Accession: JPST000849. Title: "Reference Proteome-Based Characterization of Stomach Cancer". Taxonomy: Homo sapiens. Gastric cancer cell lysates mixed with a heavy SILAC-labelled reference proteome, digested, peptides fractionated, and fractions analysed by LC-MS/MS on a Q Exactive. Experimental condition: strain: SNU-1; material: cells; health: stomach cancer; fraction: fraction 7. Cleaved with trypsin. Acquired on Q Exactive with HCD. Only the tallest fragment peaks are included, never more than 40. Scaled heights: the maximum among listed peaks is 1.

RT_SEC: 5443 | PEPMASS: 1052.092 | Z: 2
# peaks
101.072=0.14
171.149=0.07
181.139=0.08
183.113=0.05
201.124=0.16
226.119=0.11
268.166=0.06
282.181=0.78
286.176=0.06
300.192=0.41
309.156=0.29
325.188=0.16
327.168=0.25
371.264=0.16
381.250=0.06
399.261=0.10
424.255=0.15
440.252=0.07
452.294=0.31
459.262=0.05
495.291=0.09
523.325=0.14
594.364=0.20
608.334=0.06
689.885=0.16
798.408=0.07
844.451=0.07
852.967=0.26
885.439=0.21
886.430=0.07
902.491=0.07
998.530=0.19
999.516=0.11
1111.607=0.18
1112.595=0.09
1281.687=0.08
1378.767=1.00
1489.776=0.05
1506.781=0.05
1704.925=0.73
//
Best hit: ISVVPTQPGLLLSSSGDGTLR(+6.02), probability 99%
Modified residues: a heavy SILAC label on R21 | Share of listed intensity explained: 80% | Bond coverage: 10 of 20 | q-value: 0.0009 | Source protein: tRNA (guanine-N(7)-)-methyltransferase non-catalytic subunit WDR4 (WDR4, P57081) | Residues: 194-214 | Protein's organism: Homo sapiens | Precursor neutral mass: 2102.169 Da
Fragment matches:
101.072 imm Q
181.139 y1
183.113 b2-H2O
201.124 b2
226.119 int(QP)
268.166 int(PGL)
282.181 b3-H2O
286.176 int(SVV)
300.192 b3
309.156 int(PTQ-H2O)
327.168 int(PTQ)
371.264 a4
381.250 b4-H2O
399.261 b4
452.294 y4
689.885 y14²⁺
798.408 y8
844.451 y17-NH3²⁺
852.967 y17²⁺
885.439 y9
998.530 y10
1111.607 y11
1378.767 y14
1704.925 y17